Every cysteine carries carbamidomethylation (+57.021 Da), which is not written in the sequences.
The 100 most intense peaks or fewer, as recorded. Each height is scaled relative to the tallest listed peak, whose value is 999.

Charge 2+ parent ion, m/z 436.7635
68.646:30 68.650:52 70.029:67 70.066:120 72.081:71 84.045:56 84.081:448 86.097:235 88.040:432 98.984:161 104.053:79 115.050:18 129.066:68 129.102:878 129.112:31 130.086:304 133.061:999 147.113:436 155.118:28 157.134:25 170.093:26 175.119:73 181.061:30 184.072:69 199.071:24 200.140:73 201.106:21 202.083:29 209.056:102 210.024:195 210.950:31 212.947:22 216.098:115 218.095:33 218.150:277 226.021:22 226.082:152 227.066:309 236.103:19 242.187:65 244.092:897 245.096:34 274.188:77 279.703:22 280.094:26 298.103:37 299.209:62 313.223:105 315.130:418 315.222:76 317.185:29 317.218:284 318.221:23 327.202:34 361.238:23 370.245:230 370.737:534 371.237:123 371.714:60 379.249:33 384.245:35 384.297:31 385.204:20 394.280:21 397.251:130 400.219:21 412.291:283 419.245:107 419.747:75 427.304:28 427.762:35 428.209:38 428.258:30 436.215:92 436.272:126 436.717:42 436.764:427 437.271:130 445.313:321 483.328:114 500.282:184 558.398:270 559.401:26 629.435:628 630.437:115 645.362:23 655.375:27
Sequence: DQAIKVAK (0.99)
Molecular formula: C38H69N11O12
Theoretical neutral mass: 871.5127 Da
Precursor mass error: -0.3 ppm
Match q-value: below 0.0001
Source protein: Large ribosomal subunit protein eL24 (RpL24, Q9VJY6)
Taxon: Drosophila melanogaster
Order not shown by the fragments: none
Peak annotations:
* 72.081 = imm(V)
* 84.045 = imm(Q-NH3)
* 84.081 = imm(K-NH3)
* 86.097 = imm(L/I)
* 88.040 = a1
* 129.102 = y1-H2O
* 130.086 = y1-NH3
* 147.113 = y1
* 200.140 = y2-H2O
* 216.098 = a2
* 218.150 = y2
* 226.082 = b2-H2O
* 227.066 = b2-NH3
* 242.187 = IK internal
* 244.092 = b2
* 245.096 = b2 iso1
* 279.703 = y5++
* 298.103 = b3-NH3
* 299.209 = y3-H2O
* 313.223 = AIK internal
* 315.130 = b3
* 315.222 = y6++
* 317.218 = y3
* 318.221 = y3 iso1
* 370.737 = y7-NH3++
* 371.237 = y7-NH3++ iso1
* 379.249 = y7++
* 400.219 = a4
* 412.291 = AIKV internal
* 427.304 = y4-H2O
* 427.762 = prec-H2O++
* 428.209 = b4
* 436.764 = prec++
* 445.313 = y4
* 558.398 = y5
* 559.401 = y5 iso1
* 629.435 = y6
* 630.437 = y6 iso1
* 655.375 = b6

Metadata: The sample was sourced from Drosophila melanogaster. Sample details: material: whole larvae lysate; extract: anti-Myc immunoprecipitation. Protein cleavage by trypsin. Acquisition was done on Q Exactive.